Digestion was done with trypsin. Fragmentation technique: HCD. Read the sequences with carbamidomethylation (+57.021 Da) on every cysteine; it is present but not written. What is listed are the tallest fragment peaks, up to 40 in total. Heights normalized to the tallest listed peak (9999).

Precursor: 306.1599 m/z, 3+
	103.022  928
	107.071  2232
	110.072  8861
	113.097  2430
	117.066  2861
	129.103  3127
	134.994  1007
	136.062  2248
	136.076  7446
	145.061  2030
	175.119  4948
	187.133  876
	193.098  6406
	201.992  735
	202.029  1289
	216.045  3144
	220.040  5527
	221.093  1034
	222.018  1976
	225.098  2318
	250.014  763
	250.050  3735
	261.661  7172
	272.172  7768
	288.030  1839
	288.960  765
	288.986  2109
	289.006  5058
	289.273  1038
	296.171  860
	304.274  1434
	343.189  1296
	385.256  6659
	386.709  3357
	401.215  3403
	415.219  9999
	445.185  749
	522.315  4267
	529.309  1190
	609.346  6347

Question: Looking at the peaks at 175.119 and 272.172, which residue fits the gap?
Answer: The separation is 97.053, consistent with proline (P) at residue mass 97.053.

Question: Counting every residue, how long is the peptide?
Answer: 8 residues long.

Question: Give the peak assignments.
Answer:
415.22,y7(2+)
110.07,imm. H
272.17,y2
136.08,imm. Y
261.66,y4(2+)
385.26,y3
193.10,int GY-28
609.35,y5
175.12,y1
522.32,y4
386.71,y6(2+)
117.07,a2
225.10,int SH
145.06,b2
221.09,int GY
296.17,y5-18(2+)
445.19,int GYSH

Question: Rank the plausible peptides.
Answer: SGYSHLPR (0.99)

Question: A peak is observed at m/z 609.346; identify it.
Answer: That's y5 at m/z 609.346, in other words the last 5 residues (SHLPR), charge 1+.